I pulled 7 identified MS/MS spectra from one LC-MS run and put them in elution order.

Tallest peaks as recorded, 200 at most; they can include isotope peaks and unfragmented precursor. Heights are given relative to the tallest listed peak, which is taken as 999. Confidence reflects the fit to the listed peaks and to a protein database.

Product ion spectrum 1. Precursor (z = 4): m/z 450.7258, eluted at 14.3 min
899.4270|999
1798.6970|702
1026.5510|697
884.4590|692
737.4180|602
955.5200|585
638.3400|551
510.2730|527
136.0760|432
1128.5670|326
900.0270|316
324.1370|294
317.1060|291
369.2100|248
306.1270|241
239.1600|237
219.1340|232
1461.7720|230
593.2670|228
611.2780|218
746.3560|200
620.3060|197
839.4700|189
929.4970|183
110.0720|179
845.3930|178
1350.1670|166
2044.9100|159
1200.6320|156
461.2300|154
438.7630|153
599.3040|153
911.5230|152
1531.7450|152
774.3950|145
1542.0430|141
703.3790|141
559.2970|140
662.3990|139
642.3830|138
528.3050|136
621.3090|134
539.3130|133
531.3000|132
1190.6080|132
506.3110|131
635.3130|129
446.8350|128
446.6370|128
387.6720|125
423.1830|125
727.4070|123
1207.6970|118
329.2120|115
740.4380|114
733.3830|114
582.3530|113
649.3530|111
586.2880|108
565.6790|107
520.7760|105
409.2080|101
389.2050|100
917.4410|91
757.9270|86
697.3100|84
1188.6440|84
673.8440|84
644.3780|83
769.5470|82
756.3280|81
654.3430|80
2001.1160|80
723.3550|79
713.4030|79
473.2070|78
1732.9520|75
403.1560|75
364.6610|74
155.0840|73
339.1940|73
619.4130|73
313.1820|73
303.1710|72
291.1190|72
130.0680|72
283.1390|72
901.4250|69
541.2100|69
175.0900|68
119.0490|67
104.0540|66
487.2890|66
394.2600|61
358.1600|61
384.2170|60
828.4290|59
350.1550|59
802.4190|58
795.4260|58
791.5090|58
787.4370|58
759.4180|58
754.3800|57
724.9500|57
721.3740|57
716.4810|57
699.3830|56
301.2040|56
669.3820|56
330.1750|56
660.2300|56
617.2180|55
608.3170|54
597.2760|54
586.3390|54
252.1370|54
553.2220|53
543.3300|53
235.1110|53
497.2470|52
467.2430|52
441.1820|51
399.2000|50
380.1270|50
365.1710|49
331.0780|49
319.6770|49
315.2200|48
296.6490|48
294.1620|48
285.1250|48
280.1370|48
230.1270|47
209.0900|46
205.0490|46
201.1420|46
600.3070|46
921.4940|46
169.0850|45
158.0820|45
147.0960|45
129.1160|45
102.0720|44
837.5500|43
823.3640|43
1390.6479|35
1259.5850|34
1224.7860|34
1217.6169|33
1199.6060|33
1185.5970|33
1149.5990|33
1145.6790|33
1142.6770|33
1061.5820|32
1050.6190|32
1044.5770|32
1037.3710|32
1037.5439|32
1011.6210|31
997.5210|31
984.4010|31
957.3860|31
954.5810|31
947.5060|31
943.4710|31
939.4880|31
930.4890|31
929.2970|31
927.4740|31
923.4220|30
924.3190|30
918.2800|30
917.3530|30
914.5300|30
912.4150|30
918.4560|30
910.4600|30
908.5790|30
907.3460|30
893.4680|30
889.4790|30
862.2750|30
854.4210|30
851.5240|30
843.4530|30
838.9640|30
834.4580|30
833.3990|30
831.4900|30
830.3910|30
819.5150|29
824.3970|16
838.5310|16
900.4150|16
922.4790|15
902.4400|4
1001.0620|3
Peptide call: ADHVSTYAAFVQTHRP
Certainty: 90%
Alternative assignments: none found
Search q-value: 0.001
Precursor neutral mass: 1798.874 Da
Stretches of unproven order: A1-H3, V4-T6, T13-P16
Peak labels:
| m/z | ion |
|---|---|
| 110.0720 | Imm-H |
| 136.0760 | Imm-Y |
| 306.1270 | b3-H2O |
| 319.6770 | y5²⁺ |
| 324.1370 | b3 |
| 369.2100 | y6²⁺ |
| 387.6720 | b7²⁺ |
| 510.2730 | y4 |
| 593.2670 | b6-H2O |
| 611.2780 | b6 |
| 638.3400 | y5 |
| 737.4180 | y6 |
| 756.3280 | b7-H2O |
| 845.3930 | b8 |
| 884.4590 | y7 |
| 955.5200 | y8 |
| 1026.5510 | y9 |

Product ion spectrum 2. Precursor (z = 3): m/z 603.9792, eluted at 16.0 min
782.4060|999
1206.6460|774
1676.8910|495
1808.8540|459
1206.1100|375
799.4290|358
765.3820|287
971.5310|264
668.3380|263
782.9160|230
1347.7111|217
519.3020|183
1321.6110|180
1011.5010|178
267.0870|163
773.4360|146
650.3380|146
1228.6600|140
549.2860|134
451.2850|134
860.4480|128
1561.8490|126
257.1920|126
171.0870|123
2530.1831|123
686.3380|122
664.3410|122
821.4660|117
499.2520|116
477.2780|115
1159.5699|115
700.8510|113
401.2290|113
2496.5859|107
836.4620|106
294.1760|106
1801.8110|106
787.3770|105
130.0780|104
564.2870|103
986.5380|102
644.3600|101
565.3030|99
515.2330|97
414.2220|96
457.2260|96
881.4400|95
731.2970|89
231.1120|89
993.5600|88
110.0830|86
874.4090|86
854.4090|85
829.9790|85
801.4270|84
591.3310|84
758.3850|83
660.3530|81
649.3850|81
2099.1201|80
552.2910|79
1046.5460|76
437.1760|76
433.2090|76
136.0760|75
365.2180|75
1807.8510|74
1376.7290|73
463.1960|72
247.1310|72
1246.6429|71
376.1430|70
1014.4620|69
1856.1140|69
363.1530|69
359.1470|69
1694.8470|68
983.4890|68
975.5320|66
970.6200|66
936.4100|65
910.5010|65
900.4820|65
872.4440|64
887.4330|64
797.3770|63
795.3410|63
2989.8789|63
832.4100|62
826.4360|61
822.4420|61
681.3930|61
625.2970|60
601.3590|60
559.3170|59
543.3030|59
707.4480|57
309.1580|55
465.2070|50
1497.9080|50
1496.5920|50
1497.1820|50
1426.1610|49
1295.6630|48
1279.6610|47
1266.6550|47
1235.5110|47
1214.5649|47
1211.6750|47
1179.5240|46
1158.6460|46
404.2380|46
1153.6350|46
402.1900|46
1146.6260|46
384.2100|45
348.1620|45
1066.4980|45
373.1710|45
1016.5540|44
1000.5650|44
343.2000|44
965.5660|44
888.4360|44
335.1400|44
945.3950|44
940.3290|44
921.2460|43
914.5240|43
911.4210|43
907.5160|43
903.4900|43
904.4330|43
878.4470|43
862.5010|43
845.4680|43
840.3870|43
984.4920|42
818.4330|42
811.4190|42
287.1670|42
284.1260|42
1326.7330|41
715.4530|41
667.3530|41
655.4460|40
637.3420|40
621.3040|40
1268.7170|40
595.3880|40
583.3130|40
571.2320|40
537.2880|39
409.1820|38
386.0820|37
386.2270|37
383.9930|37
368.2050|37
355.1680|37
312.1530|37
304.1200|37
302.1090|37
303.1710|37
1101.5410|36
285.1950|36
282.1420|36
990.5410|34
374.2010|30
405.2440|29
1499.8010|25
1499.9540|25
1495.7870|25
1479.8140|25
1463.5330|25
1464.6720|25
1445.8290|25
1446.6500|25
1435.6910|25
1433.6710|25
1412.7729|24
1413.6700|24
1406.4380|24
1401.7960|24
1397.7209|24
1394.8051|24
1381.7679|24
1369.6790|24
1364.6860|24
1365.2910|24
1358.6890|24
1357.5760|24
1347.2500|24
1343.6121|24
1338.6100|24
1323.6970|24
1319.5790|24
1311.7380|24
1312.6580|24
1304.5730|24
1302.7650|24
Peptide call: GPQKSSTITAKFTTDLD
Certainty: 90%
Alternative assignments: none found
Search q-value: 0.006
Precursor neutral mass: 1808.916 Da
Stretches of unproven order: G1-S5, S6-T7, K11-T13, T14-D15
Peak labels:
| m/z | ion |
|---|---|
| 247.1310 | y2 |
| 463.1960 | y4 |
| 668.3380 | b7-H2O |
| 686.3380 | b7 |
| 782.4060 | b15²⁺ |
| 799.4290 | b8 |
| 900.4820 | b9 |
| 971.5310 | b10 |
| 1011.5010 | y9 |
| 1228.6600 | b12-H2O |
| 1295.6630 | y12-NH3 |
| 1312.6580 | y12 |
| 1347.7111 | b13 |
| 1676.8910 | b16 |

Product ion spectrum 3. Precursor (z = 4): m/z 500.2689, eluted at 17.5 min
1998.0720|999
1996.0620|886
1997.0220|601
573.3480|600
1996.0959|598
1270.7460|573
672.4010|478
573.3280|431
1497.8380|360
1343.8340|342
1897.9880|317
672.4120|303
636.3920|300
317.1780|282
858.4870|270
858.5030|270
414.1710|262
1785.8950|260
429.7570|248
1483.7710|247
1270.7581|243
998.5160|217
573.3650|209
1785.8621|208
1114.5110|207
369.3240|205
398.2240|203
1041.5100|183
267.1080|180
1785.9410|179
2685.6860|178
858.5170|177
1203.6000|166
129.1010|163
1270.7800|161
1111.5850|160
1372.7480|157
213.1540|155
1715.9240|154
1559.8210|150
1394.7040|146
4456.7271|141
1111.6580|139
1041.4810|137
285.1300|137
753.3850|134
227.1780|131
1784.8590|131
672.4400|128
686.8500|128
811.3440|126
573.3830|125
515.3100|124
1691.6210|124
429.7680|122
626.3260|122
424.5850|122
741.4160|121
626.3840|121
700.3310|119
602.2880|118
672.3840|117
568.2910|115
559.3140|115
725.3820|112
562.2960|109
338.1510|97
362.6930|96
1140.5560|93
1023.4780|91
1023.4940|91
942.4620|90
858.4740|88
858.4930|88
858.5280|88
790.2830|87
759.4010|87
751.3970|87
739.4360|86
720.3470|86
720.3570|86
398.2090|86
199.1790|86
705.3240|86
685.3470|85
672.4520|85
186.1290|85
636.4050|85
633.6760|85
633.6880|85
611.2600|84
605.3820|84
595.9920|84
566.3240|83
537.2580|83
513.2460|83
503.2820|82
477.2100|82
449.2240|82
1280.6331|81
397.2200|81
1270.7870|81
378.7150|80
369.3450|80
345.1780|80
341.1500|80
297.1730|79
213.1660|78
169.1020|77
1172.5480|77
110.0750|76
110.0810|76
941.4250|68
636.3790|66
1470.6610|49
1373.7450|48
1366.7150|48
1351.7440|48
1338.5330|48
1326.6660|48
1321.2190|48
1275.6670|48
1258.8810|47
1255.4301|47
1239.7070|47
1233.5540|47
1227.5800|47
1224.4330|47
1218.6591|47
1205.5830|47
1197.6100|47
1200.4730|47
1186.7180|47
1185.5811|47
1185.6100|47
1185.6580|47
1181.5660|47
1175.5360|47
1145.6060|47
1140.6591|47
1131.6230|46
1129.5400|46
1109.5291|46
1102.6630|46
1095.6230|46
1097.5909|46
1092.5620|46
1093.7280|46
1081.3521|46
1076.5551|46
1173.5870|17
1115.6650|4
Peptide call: VLFHEPGSSSVWVGGRGKV
Certainty: 90%
Alternative assignments: none found
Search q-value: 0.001
Precursor neutral mass: 1997.046 Da
Stretches of unproven order: F3-H4, G14-V19
Peak labels:
| m/z | ion |
|---|---|
| 429.7570 | y8²⁺ |
| 566.3240 | y11²⁺ |
| 573.3480 | y6 |
| 626.3260 | b5 |
| 633.6760 | y18³⁺ |
| 672.4120 | y7 |
| 751.3970 | y15²⁺ |
| 858.4930 | y8 |
| 1023.4940 | b10-H2O |
| 1041.5100 | b10 |
| 1131.6230 | y11 |
| 1140.5560 | b11 |
| 1218.6591 | y12 |
| 1275.6670 | y13 |
| 1326.6660 | b12 |
| 1372.7480 | y14 |
| 1373.7450 | y14 iso1 |
| 1483.7710 | y15-H2O |
| 1785.8950 | y17 |
| 1998.0720 | prec |

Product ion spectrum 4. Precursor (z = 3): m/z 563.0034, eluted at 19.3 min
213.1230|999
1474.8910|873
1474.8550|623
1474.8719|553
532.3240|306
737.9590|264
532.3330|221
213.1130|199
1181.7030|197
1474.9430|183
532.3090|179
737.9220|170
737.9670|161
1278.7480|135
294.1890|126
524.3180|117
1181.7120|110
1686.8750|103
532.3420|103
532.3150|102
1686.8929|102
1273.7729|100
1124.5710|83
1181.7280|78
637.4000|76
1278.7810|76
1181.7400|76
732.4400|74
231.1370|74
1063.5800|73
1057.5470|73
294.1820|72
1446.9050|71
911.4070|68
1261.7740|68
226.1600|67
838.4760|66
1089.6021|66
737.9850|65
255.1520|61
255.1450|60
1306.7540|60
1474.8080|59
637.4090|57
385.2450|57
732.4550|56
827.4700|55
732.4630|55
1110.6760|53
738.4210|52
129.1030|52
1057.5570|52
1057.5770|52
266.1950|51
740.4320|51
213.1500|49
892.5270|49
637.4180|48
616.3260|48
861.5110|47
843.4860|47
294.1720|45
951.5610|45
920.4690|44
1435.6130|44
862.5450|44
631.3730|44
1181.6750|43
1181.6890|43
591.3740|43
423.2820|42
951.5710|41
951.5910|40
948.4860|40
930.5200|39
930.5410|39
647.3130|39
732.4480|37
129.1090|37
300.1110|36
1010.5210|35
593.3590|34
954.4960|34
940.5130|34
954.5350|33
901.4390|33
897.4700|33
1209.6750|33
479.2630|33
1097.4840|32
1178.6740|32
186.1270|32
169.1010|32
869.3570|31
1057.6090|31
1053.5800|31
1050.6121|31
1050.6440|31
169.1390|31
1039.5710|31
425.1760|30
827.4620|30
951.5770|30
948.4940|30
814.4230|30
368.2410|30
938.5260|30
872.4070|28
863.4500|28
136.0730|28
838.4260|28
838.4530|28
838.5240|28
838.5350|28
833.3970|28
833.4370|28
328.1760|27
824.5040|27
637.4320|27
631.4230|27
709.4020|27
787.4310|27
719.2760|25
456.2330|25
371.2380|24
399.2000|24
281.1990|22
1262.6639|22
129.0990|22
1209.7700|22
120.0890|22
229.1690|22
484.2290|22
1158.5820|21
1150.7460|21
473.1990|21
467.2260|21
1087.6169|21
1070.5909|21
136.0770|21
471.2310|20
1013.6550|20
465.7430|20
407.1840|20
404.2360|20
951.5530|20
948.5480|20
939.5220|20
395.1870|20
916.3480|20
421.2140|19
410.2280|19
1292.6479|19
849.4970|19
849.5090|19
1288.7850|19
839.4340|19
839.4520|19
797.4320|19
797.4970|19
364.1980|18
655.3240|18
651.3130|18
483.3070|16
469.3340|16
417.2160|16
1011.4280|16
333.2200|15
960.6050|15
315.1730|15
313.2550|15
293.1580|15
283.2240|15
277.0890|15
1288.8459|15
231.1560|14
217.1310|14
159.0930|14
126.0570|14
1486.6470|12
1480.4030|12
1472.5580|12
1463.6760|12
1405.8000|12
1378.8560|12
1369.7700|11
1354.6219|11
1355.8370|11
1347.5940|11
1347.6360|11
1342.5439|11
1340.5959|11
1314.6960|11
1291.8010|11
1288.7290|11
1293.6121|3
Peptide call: APKQVIKPTFAPPVPP
Certainty: 90%
Alternative assignments: none found
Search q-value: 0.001
Precursor neutral mass: 1685.988 Da
Stretches of unproven order: A1-V5, K7-P8, T9-F10, P13-V14
Peak labels:
| m/z | ion |
|---|---|
| 213.1230 | y2 |
| 294.1820 | y3-H2O |
| 524.3180 | b5 |
| 631.3730 | b12-NH3²⁺ |
| 637.4000 | b6 |
| 862.5450 | b8 |
| 1050.6121 | y10 |
| 1110.6760 | b10 |
| 1181.7030 | b11 |
| 1278.7480 | b12 |
| 1474.8719 | b14 |

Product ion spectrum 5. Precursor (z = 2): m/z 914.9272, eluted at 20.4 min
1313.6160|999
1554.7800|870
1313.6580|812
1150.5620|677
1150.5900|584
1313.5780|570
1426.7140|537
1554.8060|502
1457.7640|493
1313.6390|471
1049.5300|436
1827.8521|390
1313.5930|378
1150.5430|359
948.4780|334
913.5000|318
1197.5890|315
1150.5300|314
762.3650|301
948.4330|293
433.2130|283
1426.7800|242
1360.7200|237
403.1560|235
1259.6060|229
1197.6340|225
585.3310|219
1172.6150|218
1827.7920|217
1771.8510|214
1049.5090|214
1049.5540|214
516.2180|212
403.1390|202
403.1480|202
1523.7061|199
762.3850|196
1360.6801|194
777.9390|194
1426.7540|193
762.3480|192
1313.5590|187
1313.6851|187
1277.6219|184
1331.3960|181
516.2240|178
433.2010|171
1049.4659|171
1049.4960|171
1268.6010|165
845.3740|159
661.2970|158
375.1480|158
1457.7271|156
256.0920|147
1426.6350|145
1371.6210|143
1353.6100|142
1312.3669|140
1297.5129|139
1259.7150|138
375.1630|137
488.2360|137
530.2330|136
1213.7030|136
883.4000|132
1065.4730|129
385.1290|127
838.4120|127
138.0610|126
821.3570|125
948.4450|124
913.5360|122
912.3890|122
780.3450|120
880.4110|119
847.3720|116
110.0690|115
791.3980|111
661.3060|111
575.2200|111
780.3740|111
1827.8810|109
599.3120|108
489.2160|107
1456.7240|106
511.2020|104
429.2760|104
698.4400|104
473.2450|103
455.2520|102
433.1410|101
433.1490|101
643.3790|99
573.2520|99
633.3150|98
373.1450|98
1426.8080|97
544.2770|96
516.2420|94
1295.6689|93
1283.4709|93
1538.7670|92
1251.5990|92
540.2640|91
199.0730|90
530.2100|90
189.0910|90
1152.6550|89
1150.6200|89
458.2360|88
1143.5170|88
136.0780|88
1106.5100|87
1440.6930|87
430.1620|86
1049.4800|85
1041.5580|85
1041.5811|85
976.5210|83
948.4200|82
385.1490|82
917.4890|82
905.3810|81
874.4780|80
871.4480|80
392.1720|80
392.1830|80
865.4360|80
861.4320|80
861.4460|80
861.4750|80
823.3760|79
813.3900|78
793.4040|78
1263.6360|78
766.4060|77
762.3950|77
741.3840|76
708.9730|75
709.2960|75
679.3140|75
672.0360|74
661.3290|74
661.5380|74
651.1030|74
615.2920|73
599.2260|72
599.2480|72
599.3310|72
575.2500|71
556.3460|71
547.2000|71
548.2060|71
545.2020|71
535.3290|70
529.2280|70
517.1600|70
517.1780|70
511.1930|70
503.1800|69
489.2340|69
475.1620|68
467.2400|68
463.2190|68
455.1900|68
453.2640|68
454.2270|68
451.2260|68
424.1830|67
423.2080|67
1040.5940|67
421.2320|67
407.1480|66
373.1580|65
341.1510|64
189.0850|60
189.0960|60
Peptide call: DTGEIYTTSVTLDREE
Certainty: 99%
Alternative assignments: none found
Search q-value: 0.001
Precursor neutral mass: 1827.840 Da
Stretches of unproven order: D1-E4, L12-D13, R14-E16
Peak labels:
| m/z | ion |
|---|---|
| 136.0780 | Imm-Y |
| 189.0850 | a2 |
| 199.0730 | b2-H2O |
| 256.0920 | b3-H2O |
| 385.1290 | b4-H2O |
| 403.1480 | b4 |
| 433.2010 | y3 |
| 463.2190 | GEIY internal |
| 488.2360 | a5 |
| 516.2240 | b5 |
| 661.2970 | b6-H2O |
| 661.3060 | y5 |
| 762.3650 | y6 |
| 780.3450 | b7 |
| 861.4320 | y7 |
| 948.4780 | y8 |
| 1049.4659 | b10-H2O |
| 1049.5090 | y9 |
| 1150.5300 | b11-H2O |
| 1150.5620 | y10 |
| 1263.6360 | b12-H2O |
| 1313.6160 | y11 |
| 1426.7140 | y12 |

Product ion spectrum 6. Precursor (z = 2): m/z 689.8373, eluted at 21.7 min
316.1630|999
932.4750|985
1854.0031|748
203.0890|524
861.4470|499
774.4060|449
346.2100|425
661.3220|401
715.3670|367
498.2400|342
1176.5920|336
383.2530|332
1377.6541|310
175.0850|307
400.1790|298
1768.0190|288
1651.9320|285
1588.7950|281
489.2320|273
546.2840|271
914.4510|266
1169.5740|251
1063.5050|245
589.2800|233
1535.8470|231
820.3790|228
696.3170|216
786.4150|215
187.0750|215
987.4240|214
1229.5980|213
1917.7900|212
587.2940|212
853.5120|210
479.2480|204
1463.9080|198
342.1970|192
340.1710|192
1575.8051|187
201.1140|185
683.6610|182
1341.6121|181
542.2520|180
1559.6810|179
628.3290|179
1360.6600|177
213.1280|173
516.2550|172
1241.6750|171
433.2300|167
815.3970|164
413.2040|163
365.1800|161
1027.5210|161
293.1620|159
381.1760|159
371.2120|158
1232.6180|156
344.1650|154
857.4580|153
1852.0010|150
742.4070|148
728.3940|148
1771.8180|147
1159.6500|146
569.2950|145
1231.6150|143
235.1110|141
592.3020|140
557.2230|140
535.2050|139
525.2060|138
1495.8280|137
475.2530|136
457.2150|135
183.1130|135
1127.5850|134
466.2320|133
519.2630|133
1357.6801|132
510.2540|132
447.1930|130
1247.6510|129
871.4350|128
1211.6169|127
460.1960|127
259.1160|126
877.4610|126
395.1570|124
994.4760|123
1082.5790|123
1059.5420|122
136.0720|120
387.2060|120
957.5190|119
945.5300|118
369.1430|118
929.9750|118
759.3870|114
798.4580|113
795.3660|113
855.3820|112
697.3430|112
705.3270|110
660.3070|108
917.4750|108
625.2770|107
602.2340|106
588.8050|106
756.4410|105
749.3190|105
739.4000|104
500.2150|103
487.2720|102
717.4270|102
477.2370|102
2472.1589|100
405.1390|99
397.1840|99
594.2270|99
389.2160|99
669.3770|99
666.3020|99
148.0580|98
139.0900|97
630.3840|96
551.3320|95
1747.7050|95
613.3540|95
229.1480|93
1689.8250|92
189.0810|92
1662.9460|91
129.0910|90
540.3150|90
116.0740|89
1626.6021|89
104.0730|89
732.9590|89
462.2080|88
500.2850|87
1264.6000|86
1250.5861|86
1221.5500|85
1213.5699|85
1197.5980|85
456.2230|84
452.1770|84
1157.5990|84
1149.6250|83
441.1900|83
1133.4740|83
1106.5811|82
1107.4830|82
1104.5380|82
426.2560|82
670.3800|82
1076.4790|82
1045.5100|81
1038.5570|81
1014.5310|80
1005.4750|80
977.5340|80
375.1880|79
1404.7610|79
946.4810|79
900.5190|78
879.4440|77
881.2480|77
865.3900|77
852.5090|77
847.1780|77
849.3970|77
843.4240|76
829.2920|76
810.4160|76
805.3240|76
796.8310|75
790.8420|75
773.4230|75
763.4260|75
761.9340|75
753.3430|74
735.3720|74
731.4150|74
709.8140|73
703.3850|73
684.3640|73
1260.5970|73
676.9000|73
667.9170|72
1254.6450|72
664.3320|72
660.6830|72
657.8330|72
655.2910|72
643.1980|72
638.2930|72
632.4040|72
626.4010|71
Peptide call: MALMASLDAEKAQ
Certainty: 99%
Alternative assignments: none found
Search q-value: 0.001
Precursor neutral mass: 1377.660 Da
Stretches of unproven order: K11-A12
Peak labels:
| m/z | ion |
|---|---|
| 203.0890 | b2 |
| 316.1630 | b3 |
| 346.2100 | y3 |
| 387.2060 | ALMA internal |
| 475.2530 | y4 |
| 546.2840 | y5 |
| 588.8050 | y11²⁺ |
| 661.3220 | y6 |
| 774.4060 | y7 |
| 815.3970 | b8-H2O |
| 843.4240 | y8-H2O |
| 861.4470 | y8 |
| 914.4510 | y9-H2O |
| 932.4750 | y9 |
| 1045.5100 | y10-H2O |
| 1063.5050 | y10 |
| 1176.5920 | y11 |
| 1229.5980 | y12-H2O |
| 1232.6180 | b12 |
| 1247.6510 | y12 |

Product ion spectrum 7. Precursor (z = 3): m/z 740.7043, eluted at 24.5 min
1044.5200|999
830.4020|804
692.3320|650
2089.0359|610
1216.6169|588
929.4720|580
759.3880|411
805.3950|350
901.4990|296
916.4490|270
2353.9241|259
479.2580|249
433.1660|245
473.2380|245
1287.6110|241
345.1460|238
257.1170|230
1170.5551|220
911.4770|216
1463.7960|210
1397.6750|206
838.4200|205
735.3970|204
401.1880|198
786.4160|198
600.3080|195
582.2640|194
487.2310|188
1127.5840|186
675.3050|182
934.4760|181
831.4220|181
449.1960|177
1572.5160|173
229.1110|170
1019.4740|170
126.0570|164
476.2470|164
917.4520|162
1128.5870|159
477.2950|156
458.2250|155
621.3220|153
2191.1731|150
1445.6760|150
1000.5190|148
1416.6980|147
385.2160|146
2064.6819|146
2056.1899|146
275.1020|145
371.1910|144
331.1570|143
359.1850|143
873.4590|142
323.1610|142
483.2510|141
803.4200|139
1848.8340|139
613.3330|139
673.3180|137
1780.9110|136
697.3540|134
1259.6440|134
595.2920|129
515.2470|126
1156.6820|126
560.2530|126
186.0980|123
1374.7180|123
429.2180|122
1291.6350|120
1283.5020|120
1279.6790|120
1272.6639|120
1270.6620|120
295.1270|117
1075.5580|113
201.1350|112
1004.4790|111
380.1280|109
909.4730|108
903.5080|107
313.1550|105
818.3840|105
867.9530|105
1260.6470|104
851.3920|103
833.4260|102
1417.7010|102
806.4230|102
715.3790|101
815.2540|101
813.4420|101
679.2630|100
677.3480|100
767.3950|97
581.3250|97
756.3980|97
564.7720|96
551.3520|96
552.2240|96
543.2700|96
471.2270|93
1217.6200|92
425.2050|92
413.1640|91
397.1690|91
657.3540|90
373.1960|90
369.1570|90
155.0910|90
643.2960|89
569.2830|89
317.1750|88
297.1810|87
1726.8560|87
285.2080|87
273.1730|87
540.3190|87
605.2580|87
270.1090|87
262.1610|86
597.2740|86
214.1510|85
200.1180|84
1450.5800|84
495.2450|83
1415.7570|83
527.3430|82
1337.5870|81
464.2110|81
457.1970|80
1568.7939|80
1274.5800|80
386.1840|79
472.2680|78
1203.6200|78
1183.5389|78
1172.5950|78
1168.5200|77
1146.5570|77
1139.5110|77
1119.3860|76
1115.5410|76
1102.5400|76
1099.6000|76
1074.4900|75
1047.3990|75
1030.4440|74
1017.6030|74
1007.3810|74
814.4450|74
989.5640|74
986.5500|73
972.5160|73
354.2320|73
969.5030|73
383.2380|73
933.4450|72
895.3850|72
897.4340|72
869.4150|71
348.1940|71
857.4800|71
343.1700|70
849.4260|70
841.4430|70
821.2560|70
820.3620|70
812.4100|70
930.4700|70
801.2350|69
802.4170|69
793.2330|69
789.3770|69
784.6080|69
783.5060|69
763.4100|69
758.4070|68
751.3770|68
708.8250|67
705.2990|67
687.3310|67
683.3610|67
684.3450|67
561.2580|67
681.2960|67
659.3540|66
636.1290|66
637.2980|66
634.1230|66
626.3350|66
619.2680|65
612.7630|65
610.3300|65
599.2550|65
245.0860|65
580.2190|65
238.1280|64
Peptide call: DLRSWTAVDTAAQISEQKSN
Certainty: 99%
Alternative assignments: none found
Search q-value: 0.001
Precursor neutral mass: 2219.091 Da
Stretches of unproven order: D1-R3, S4-T6, S15-E16, K18-N20
Peak labels:
| m/z | ion |
|---|---|
| 331.1570 | y3-NH3 |
| 348.1940 | y3 |
| 371.1910 | b6-H2O²⁺ |
| 385.2160 | b3 |
| 458.2250 | y8-H2O²⁺ |
| 473.2380 | SEQK internal |
| 476.2470 | y4 |
| 564.7720 | b10-NH3²⁺ |
| 637.2980 | y12-H2O²⁺ |
| 675.3050 | y6-NH3 |
| 687.3310 | y13-NH3²⁺ |
| 692.3320 | y6 |
| 759.3880 | b6 |
| 805.3950 | y7 |
| 812.4100 | b7-H2O |
| 830.4020 | b7 |
| 901.4990 | a8 |
| 911.4770 | b8-H2O |
| 916.4490 | y8-NH3 |
| 917.4520 | y8-NH3 iso1 |
| 929.4720 | b8 |
| 930.4700 | b8 iso1 |
| 1044.5200 | b9 |
| 1075.5580 | y10 |
| 1216.6169 | b11 |
| 1217.6200 | b11 iso1 |
| 1259.6440 | a12 |
| 1260.6470 | a12 iso1 |
| 1274.5800 | y12-NH3 |
| 1287.6110 | b12 |
| 1291.6350 | y12 |
| 1397.6750 | b13-H2O |
| 1726.8560 | b16-H2O |

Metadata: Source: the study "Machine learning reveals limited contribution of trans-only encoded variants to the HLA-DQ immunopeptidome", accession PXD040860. The sample was obtained from Homo sapiens. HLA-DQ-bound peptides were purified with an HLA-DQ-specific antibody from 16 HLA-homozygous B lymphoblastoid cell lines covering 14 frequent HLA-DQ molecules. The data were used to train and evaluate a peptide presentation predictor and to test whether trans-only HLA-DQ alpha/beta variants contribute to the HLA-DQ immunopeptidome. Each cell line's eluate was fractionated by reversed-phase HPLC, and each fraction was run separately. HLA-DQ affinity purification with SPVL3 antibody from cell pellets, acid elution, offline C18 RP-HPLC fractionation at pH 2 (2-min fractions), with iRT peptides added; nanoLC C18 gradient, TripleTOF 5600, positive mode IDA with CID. Sample details: run type: fraction series; strain: IHW09052; material: HLA-homozygous B lymphoblastoid cells; medium: RPMI with 15% fetal bovine serum and sodium pyruvate; extract: HLA-DQ-bound peptides (SPVL3 antibody affinity eluate); fraction: RP-HPLC fraction 21. Sample preparation did not include digestion with a protease. Source instrument: TripleTOF 5600.